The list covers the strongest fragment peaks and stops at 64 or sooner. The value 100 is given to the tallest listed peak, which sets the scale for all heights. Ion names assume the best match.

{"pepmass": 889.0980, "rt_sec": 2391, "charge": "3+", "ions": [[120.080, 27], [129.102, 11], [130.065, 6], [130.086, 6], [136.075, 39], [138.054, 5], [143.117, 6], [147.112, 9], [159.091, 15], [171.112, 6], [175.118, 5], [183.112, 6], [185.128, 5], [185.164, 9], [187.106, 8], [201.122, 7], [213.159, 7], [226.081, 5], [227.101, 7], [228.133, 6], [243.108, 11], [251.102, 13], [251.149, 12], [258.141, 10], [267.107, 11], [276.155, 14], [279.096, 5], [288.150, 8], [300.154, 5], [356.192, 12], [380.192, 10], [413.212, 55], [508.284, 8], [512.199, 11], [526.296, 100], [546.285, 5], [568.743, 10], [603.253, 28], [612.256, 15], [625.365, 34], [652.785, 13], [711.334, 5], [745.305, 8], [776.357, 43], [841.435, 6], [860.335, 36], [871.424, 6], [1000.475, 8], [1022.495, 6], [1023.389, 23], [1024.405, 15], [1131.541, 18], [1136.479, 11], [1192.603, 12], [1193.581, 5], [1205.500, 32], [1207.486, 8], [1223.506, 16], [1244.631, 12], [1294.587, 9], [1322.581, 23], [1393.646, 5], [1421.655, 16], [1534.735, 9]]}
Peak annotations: 147.11 -> y1 +K; 276.16 -> y2 +E; 413.21 -> y3 +H; 526.30 -> y4 +L; 625.37 -> y5 +V; 776.36 -> y6 +C[Trioxidation]; 1131.54 -> y9 +NQL; 1244.63 -> y10 +L; 288.15 -> b2 +RM; 745.31 -> b6; 860.34 -> b7 +D; 1023.39 -> b8 +Y; 512.20 -> b8++; 1136.48 -> b9 +L; 568.74 -> b9++; 1223.51 -> b10 +S; 612.26 -> b10++; 1322.58 -> b11 +V; 1421.66 -> b12 +V; 711.33 -> b12++; 1534.74 -> b13 +L; 129.10 -> y1-H2O; 130.09 -> y1-NH3; 258.14 -> y2-H2O; 508.28 -> y4-H2O; 871.42 -> y7-H2O; 1000.48 -> y8-NH3; 1205.50 -> b10-H2O; 603.25 -> b10-H2O++; 652.79 -> b11-H2O++; 1294.59 -> a11; 1393.65 -> a12; 183.11 -> internal LS-H2O; 185.16 -> internal VL-CO; 187.11 -> internal SV; 201.12 -> internal LS; 213.16 -> internal VL; 228.13 -> internal LN; 243.11 -> internal NQ; 251.10 -> internal DY-CO; 251.15 -> internal LH; 267.11 -> internal HE; 279.10 -> internal DY; 356.19 -> internal LNQ; 380.19 -> internal LHE; 136.08 -> immonium Y
Leading candidate: RMPC[Carbamidomethyl]AEDYLSVVLNQLC[Trioxidation]VLHEK
Certainty: fairly confident
Theoretical neutral mass: 2664.2710 Da
Matched intensity: 84%
Residues whose order the peaks leave open: R1-M2, P3-E6, N14-L16

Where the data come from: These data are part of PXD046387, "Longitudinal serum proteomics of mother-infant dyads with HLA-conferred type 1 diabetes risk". This one is from Homo sapiens. Recorded for this sample: material: cord blood serum; clinical group: HLA-conferred type 1 diabetes risk; time: birth. The protein sample was treated with trypsin for digestion. The fragmentation method was HCD, and the measurements were made on Q Exactive HF.